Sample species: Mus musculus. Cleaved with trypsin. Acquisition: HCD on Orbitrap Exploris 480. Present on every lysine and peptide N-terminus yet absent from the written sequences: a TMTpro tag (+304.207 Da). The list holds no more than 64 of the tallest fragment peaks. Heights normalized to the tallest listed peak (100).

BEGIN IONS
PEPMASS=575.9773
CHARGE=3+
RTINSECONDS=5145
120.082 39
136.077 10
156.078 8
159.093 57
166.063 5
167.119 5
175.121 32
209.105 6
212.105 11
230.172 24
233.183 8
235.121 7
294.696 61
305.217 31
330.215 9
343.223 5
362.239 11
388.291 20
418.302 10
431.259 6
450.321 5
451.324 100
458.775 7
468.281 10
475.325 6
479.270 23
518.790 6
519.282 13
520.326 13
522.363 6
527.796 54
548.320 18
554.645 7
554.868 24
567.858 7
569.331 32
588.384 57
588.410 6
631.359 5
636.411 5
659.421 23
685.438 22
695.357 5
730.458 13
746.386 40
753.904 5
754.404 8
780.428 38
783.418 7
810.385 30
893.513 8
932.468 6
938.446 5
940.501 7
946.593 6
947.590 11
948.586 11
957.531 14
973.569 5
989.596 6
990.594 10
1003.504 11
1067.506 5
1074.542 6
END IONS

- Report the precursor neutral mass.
  Take the m/z, subtract 1.00728, multiply what remains by 3, and you get 1724.910 Da.

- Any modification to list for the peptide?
  Yes. To be listed: oxidation on M3.

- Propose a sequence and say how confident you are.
  GWM[Oxidation]DWAAHK
Confidence in the match: 0.99
Alternative assignments: n/a

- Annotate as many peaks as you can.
  y1 451.324, y2 588.384, y2^2+ 294.696, y3 659.421, y3^2+ 330.215, y4 730.458, y5^2+ 458.775, b1 362.239, b2 548.320, b3 695.357, b4 810.385, b6 1067.506, b3-64 631.359, b4-64 746.386, b5-64 932.468, b6-64 1003.504, b7-64 1074.542, a2 520.326, p-64^3+ 554.645, imm. W 159.093, tag ion 305.217

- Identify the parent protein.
  Protein NDRG2 (Ndrg2, Q9QYG0), residues 177 to 185; number of other genes with the same peptide: 1.

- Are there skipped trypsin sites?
  Zero.

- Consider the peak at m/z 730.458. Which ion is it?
  mz=730.458; ion=y4; description=the last 4 residues (AAHK), charge 1+